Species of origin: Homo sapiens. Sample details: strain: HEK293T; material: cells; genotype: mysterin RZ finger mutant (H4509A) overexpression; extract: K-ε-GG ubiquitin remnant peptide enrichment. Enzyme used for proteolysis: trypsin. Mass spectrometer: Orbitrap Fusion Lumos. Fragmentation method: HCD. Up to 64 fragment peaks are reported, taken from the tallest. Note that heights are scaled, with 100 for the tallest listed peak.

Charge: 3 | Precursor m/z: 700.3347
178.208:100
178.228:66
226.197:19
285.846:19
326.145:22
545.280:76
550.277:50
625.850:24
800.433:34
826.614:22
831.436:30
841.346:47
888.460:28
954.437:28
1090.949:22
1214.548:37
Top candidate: TSHWEEAIQETK[GG]GGAANR (90%)
Mods: a diglycine remnant of ubiquitin on K12; Elemental formula: C87H135N29O32; Share of listed intensity explained: 32%; From protein: N-acylneuraminate-9-phosphatase (NANP, Q8TBE9); Position in protein: 73-90; Organism: Homo sapiens; Precursor neutral mass: 2097.982 Da
What each peak is:
178.208:100 ?
178.228:66 ?
226.197:19 ?
285.846:19 ?
326.145:22 b3
545.280:76 y6
550.277:50 ?
625.850:24 ?
800.433:34 ?
826.614:22 ?
831.436:30 ?
841.346:47 b7
888.460:28 y8
954.437:28 b8
1090.949:22 ?
1214.548:37 ?